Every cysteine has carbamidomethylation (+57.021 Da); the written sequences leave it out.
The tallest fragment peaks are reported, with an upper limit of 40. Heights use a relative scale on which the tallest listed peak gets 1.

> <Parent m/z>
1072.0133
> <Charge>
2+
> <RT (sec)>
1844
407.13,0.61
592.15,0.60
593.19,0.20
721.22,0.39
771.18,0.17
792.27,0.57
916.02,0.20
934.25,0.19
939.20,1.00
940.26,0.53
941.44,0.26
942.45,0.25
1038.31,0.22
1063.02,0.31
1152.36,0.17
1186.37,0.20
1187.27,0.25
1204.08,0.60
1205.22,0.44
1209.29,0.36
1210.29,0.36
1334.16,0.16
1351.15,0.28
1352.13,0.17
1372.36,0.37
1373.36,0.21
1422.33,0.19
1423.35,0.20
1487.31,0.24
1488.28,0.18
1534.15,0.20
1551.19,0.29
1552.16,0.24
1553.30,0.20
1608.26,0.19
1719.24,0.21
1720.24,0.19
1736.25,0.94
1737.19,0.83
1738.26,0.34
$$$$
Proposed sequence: LFTFFDYGNVFAEGQPYK - confident
Mass error: +1.0 ppm
Explained intensity: 53%
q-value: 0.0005
Order not fixed by the main ion series: L1-F5, G14-Q15, P16-K18
Annotated peaks: 407.13: y3; 592.15: y5; 593.19: y5 iso1; 721.22: y6; 771.18: b6; 792.27: y7; 934.25: b7; 939.20: y8; 940.26: y8 iso1; 1038.31: y9; 1063.02: precursor-H2O++; 1152.36: y10; 1186.37: b10-H2O; 1187.27: b10-NH3; 1209.29: y11; 1372.36: y12; 1373.36: y12 iso1; 1422.33: b12; 1423.35: b12 iso1; 1487.31: y13; 1488.28: y13 iso1

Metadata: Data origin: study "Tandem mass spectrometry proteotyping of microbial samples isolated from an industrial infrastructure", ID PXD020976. Enzymatic digestion was performed using trypsin. Acquisition was done on LTQ Orbitrap. MS2 resolution: low (0.5 m/z tolerance).